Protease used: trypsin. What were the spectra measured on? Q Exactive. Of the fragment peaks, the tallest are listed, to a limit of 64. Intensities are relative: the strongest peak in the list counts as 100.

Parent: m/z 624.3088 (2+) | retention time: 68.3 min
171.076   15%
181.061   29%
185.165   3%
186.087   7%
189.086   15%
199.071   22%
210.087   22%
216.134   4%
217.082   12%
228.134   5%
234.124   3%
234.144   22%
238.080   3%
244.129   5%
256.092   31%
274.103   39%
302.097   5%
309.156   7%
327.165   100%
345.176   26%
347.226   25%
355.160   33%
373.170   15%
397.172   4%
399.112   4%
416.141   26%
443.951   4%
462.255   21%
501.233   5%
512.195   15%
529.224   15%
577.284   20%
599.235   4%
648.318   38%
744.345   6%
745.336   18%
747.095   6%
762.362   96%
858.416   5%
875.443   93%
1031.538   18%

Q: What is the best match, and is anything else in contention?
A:
* ESGVINADDLSK | very high

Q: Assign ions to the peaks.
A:
y2 234.144
y3 347.226
y4 462.255
y5 577.284
y6 648.318
y7 762.362
y8 875.443
y10 1031.538
b2 217.082
b3 274.103
b4 373.170
y2-H2O 216.134
y7-H2O 744.345
y7-NH3 745.336
y8-NH3 858.416
b2-H2O 199.071
b3-H2O 256.092
b4-H2O 355.160
a2 189.086
a4 345.176
int NA 186.087
int IN 228.134
int SGV 244.129
int ADD 302.097
int NADD 416.141

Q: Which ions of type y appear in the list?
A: y2, y3, y4, y5, y6, y7, y8 and y10.